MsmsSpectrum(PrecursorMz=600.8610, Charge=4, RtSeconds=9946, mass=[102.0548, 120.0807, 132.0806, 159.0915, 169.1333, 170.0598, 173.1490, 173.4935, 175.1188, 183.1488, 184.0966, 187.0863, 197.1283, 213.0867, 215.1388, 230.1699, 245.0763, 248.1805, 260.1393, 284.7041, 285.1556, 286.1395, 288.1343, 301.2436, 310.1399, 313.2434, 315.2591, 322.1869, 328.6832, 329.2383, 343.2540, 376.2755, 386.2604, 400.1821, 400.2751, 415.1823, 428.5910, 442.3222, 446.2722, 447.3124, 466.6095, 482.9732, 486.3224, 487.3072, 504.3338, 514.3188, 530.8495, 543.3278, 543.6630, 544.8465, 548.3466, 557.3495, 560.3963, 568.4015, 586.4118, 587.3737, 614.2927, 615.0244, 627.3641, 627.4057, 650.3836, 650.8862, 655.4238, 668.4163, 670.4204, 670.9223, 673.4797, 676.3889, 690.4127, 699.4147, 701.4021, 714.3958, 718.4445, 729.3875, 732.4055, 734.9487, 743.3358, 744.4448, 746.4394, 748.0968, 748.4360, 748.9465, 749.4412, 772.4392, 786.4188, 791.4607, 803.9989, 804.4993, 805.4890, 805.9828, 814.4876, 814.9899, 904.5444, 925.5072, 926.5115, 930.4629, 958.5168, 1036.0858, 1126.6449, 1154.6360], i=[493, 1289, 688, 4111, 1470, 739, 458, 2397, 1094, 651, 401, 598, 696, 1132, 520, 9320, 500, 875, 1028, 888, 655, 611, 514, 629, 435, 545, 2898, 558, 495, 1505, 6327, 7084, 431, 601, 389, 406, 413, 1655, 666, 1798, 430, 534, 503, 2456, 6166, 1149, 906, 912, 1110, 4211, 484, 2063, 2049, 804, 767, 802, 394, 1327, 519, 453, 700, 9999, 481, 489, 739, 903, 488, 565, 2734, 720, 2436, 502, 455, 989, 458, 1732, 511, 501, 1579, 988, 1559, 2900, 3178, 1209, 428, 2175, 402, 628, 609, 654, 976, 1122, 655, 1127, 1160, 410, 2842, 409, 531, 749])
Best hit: (+229.16)-IPFSGK(+229.16)PDPVITWQK(+229.16) (confidence 0.99)
PTMs: a TMT 6/10/11-plex tag on the N-terminus, a TMT 6/10/11-plex tag on K6 and a TMT 6/10/11-plex tag on K15 | Calculated monoisotopic mass: 2399.4185 Da | Precursor mass error: -1.5 ppm | Bonds covered: 10 of 14 | Residues the ladder does not order: P2-F3, S4-K6, P7-D8
Fragment ions: 376.2755 [y1 +K(+229.16)]; 504.3338 [y2 +Q]; 690.4127 [y3 +W]; 791.4607 [y4 +T]; 904.5444 [y5 +I]; 343.2540 [b1 +(+229.16)-I]; 587.3737 [b3 +PF]; 544.8465 [b6++ +SGK(+229.16)]; 650.8862 [b8++ +PD]; 699.4147 [b9++ +P]; 748.9465 [b10++ +V]; 805.4890 [b11++ +I]; 486.3224 [y2-H2O]; 487.3072 [y2-NH3]; 315.2591 [a1]; 169.1333 [int(PV-CO)]; 197.1283 [int(PV)]; 213.0867 [int(PD)]; 215.1388 [int(IT)]; 260.1393 [int(TW-CO)]; 288.1343 [int(TW)]; 310.1399 [int(PDP)]; 627.3641 [int(GK(+229.16)PD)]; 746.4394 [int(PFSGK(+229.16))]; 120.0807 [immonium F]; 159.0915 [immonium W]; 230.1699 [intact tag]; 749.4412 [b10++ isotope]

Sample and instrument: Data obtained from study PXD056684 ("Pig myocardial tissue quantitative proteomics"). Sample species: Sus scrofa domesticus. Experimental condition: strain: Large White; material: myocardial tissue. Protease for the digest: trypsin. Tandem mass spectra were obtained on Orbitrap Fusion by means of HCD fragmentation.